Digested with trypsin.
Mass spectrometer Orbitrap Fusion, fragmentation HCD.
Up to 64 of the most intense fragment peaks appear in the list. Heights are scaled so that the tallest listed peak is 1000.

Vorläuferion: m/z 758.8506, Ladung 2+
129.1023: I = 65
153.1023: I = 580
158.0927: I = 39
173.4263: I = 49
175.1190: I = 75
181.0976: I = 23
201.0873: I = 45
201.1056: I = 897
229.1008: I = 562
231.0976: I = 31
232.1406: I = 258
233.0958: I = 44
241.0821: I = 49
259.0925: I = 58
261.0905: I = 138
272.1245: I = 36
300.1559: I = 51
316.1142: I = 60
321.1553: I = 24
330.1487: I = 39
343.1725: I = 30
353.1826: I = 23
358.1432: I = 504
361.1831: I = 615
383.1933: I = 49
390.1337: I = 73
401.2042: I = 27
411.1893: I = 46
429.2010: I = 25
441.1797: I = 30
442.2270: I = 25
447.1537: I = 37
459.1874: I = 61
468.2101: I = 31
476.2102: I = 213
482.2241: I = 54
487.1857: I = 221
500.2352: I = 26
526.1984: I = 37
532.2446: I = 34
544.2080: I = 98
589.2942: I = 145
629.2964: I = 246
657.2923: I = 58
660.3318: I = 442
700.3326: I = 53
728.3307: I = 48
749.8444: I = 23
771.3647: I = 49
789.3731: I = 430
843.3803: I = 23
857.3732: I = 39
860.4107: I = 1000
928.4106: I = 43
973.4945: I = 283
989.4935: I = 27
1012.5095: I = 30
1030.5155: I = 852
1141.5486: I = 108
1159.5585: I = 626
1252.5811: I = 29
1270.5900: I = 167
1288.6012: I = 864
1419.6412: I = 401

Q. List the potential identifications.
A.
1) PMEEGLAEAIDEGR (99%)

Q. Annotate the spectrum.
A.
y1-NH3	158.0927
y1	175.1190
int AE	201.0873
a2	201.1056
b2	229.1008
int EE-CO	231.0976
y2	232.1406
int ME-CO	233.0958
int EE-H2O	241.0821
int EE	259.0925
int ME	261.0905
int AEA	272.1245
int EGL	300.1559
int EEG	316.1142
a3	330.1487
y3-H2O	343.1725
b3	358.1432
y3	361.1831
int MEE	390.1337
int EEGL	429.2010
int MEEG	447.1537
y4-NH3	459.1874
y4	476.2102
b4	487.1857
b5-H2O	526.1984
b5	544.2080
y5	589.2942
a6	629.2964
b6	657.2923
y6	660.3318
a7	700.3326
b7	728.3307
p-H2O++	749.8444
y7-H2O	771.3647
y7	789.3731
y8-NH3	843.3803
b8	857.3732
y8	860.4107
b9	928.4106
y9	973.4945
y10-H2O	1012.5095
y10	1030.5155
y11-H2O	1141.5486
y11	1159.5585
y12-H2O	1270.5900
y12	1288.6012
y13	1419.6412

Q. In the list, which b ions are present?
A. b2, b3, b4, b5, b6, b7, b8 and b9.

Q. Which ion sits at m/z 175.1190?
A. Identity of m/z 175.1190: y1 - the last residue (R), charge 1+.

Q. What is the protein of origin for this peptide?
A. Elongation factor 2 (O23755, Beta vulgaris), residues 593 to 606.